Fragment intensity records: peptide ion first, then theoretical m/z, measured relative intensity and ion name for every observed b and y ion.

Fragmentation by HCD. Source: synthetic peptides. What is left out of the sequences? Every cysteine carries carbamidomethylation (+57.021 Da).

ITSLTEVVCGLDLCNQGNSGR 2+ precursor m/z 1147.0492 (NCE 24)
175.1190	81	y1
215.1390	54	b2
232.1404	108	y2
302.1711	54	b3
319.1725	162	y3
415.2551	54	b4
433.2154	54	y4
490.2368	351	y5
516.3028	81	b5
618.2954	162	y6
645.3454	216	b6
732.3383	297	y7
744.4138	432	b7
843.4822	243	b8
892.3690	459	y8
939.9253	54	y17++
996.4673	27	y18++
1003.5129	108	b9
1005.4531	297	y9
1039.9833	54	y19++
1060.5343	108	b10
1120.4800	702	y10
1173.6184	135	b11
1233.5641	189	y11
1288.6454	135	b12
1290.5856	675	y12
1401.7294	54	b13
1450.6162	999	y13
1549.6846	729	y14
1648.7531	270	y15
1777.7957	81	y16
1803.8616	54	b16
1878.8433	81	y17

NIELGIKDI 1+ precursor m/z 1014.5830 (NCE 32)
228.1343	789	b2
357.1768	979	b3
375.2238	999	y3
470.2609	150	b4
488.3079	180	y4
527.2824	909	b5
545.3293	450	y5
640.3665	310	b6
658.4134	360	y6
787.4560	280	y7
883.4883	549	b8

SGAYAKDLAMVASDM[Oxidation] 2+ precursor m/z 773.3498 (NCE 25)
166.0532	999	y1
216.0979	57	b3
281.0802	923	y2
368.1122	980	y3
379.1612	38	b4
439.1493	999	y4
450.1983	94	b5
504.7446	75	b10++
538.2177	320	y5
554.2788	151	b11++
578.2933	75	b6
589.7974	38	b12++
669.2582	132	y6
693.3203	94	b7
740.2953	75	y7
806.4043	170	b8
877.4414	283	b9
1008.4819	396	b10
1096.5013	38	y10
1107.5503	471	b11
1167.5385	38	y11
1178.5874	302	b12
1265.6195	94	b13
1380.6464	57	b14

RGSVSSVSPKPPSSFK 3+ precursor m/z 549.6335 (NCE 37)
147.1128	190	y1
294.1812	50	y2
331.6790	100	y6++
380.7010	30	b8++
381.2133	40	y3
395.7265	30	y7++
400.2303	50	b4
468.2453	30	y4
487.2623	60	b5
487.7689	30	y9++
541.8013	50	b11++
565.2980	160	y5
574.2944	360	b6
662.3508	999	y6
673.3628	190	b7
677.3597	70	b14++
717.3854	20	y14++
750.8939	30	b15++
760.3948	390	b8
790.4457	30	y7
857.4476	30	b9
887.4985	120	y8
974.5306	50	y9
985.5425	110	b10

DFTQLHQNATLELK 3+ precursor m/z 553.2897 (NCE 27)
147.1128	50	y1
260.1969	120	y2
263.1026	160	b2
364.1503	30	b3
389.2395	20	y3
502.3235	30	y4
527.2880	150	y9++
583.8300	180	y10++
603.3712	70	y5
647.8593	100	y11++
674.4083	30	y6
698.3832	999	y12++
771.9174	10	y13++
788.4512	40	y7
916.5098	50	y8
1053.5687	40	y9
1166.6528	20	y10

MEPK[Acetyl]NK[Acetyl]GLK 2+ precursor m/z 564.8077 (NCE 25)
147.1128	10	y1
261.0904	190	b2
434.7662	999	y7++
601.3668	20	y5
771.4723	10	y6
868.5251	420	y7

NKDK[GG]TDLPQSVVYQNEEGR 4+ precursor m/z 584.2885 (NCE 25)
175.1190	20	y1
181.0951	70	y3++
232.1404	140	y2
243.1452	40	b2
302.6379	50	y5++
358.1721	50	b3
361.1830	340	y3
366.6672	40	y6++
385.5315	10	b9+++
408.6960	20	b6++
414.5422	20	b10+++
448.1989	130	y7++
465.2380	90	b7++
480.5878	10	b12+++
490.2256	370	y4
497.7331	20	y8++
513.7643	20	b8++
534.9423	20	b13+++
577.7936	120	b9++
600.3100	40	b4
604.2686	999	y5
621.3097	350	b10++
654.8126	20	y11++
670.8439	829	b11++
701.3577	20	b5
703.3389	130	y12++
720.3781	999	b12++
732.3271	280	y6
801.9097	250	b13++
816.3846	70	b6
817.3945	30	y14++
865.9390	70	b14++
895.3904	220	y7
922.9605	30	b15++
929.4687	250	b7
994.4589	80	y8
1080.5138	20	b18++
1093.5272	20	y9
1180.5593	20	y10

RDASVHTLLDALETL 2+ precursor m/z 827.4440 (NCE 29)
132.1019	30	y1
233.1496	110	y2
272.1353	20	b2
362.1922	30	y3
384.1934	100	b7++
430.2045	20	b4
440.7354	140	b8++
475.2762	10	y4
497.2774	120	b9++
529.2729	80	b5
554.7909	649	b10++
590.3094	999	b11++
646.8515	260	b12++
666.3318	120	b6
711.3728	549	b13++
761.8966	170	b14++
767.3795	70	b7
774.4244	10	y7
880.4636	90	b8
993.5476	90	b9
1108.5746	100	b10
1125.6150	20	y10
1179.6117	70	b11
1292.6957	70	b12
1421.7383	60	b13